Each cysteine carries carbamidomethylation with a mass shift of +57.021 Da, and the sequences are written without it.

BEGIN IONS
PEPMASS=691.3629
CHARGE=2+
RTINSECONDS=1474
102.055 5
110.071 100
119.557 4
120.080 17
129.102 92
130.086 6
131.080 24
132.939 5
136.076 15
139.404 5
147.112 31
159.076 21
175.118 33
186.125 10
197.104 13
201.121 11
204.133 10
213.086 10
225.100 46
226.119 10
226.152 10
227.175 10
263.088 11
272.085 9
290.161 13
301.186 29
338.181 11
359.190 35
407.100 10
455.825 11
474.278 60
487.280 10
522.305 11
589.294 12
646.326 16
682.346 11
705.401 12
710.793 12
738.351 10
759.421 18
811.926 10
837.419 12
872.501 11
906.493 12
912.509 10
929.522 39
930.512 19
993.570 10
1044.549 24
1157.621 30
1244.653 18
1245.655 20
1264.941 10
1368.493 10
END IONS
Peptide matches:
1. HSIDGILGDKGNR (confidence 99%)
Precursor error: +0.2 ppm
Share of listed intensity explained: 48%
Bond coverage: 10 of 12
Neutral mass: 1380.711 Da
Order not shown by the fragments: K10-N12
Matched peaks:
- 110.071: imm. H
- 175.118: y1+
- 186.125: internal-KG
- 197.104: a2+
- 201.121: internal-SI
- 225.100: b2+
- 227.175: internal-IL
- 338.181: b3+
- 474.278: y4+
- 589.294: y5+
- 646.326: y6+
- 682.346: precursor-H2O++
- 759.421: y7+
- 872.501: y8+
- 929.522: y9+
- 1044.549: y10+
- 1157.621: y11+
- 1244.653: y12+
- 1245.655: y12+ isotope

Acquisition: Fragmentation method: HCD. Material: synthetic peptides.